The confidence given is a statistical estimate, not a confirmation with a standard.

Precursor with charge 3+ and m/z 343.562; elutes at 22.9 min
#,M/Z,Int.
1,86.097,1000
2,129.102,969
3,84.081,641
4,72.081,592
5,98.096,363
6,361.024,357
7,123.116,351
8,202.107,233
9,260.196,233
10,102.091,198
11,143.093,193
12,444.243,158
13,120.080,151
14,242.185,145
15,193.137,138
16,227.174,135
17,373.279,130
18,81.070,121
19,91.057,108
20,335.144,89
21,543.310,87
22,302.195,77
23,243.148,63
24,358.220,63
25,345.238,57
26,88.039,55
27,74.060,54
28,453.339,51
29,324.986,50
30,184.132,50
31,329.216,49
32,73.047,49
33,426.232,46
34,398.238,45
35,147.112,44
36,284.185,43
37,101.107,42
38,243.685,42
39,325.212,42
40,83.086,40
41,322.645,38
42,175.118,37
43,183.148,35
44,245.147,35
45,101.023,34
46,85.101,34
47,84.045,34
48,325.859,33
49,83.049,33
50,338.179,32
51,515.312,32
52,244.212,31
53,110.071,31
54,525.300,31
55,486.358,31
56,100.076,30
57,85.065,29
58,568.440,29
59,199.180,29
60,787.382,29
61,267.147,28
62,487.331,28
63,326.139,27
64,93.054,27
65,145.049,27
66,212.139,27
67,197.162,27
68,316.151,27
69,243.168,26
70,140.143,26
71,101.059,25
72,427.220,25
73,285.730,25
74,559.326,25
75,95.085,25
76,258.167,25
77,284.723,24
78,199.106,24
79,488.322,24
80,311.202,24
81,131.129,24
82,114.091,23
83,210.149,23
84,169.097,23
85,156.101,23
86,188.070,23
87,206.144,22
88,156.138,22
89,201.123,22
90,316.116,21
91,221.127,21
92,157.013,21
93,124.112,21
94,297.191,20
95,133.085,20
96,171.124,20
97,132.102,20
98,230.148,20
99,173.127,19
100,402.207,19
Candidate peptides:
1) KTVDVLLKL (confidence 99%)
Molecular formula: C48H89N11O13; Calculated mass: 1027.6641 Da; Cleavages seen: 7 of 8; Protein: TATA-binding protein-associated factor 172 (BTAF1, O14981); Position in protein: 389-397; Observed mass: 1027.664 Da; Order taken from the database: K1-T2
Peak identities:
72.081: imm. V
74.060: imm. T
84.081: imm. K-NH3
86.097: imm. L/I
88.039: imm. D
101.107: a1
114.091: y1-H2O
132.102: y1
212.139: b2-H2O
230.148: b2
242.185: y2-H2O
243.168: y2-NH3
243.685: y4++
260.196: y2
311.202: b3-H2O
316.151: internal TVD
329.216: b3
373.279: y3
426.232: b4-H2O
427.220: b4-NH3
444.243: b4
486.358: y4
515.312: a5
525.300: b5-H2O
543.310: b5

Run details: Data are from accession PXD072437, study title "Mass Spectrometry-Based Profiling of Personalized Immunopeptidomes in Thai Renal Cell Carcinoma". Organism(s): Homo sapiens. Tissue pulverised and lysed; HLA class I complexes immunopurified with W6/32 antibody on Protein G; peptides eluted in 10% acetic acid; offline RP-HPLC into 11 pooled fractions; nano LC-MS/MS on Q Exactive, label-free. The sample: material: kidney tumour tissue; clinical group: renal cell carcinoma; extract: HLA class I immunopeptides (W6/32 immunoprecipitation); fraction: 6. Digestion enzyme: none used. The instrument used was Q Exactive HF.